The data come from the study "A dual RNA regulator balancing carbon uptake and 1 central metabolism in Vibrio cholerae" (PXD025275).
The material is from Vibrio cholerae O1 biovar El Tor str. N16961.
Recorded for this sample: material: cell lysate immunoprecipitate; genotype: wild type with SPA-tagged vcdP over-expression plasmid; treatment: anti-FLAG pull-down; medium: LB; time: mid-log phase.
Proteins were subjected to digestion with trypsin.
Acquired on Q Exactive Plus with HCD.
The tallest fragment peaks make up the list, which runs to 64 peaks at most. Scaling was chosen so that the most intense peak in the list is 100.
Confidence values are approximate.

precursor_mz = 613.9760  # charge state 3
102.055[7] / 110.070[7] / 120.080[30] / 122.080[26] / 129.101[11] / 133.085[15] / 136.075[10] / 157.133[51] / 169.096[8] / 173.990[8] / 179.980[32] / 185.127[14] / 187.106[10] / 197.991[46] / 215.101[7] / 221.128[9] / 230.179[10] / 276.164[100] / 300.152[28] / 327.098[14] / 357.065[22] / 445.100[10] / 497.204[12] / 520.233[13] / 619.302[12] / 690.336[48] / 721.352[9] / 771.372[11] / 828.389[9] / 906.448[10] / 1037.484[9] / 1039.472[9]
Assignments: 102.055 (imm(E)), 157.133 (a2), 169.096 (internal-SV-18), 185.127 (b2), 187.106 (internal-SV), 215.101 (internal-DV), 276.164 (y2), 300.152 (b3), 520.233 (y4), 619.302 (y5), 690.336 (y6), 721.352 (y13(2+)), 828.389 (y15(2+)), 906.448 (b9), 1037.484 (b10)
Matches:
1. ALDVLASVDMIAVEDTR plus a sodium ion in place of a proton (+21.982 Da), site not determined | highly likely
Source protein: Ribosomal RNA small subunit methyltransferase I (rsmI, Q9KUD9); Protein positions: 31-47; Organism: Vibrio cholerae; Measured neutral mass: 1838.906 Da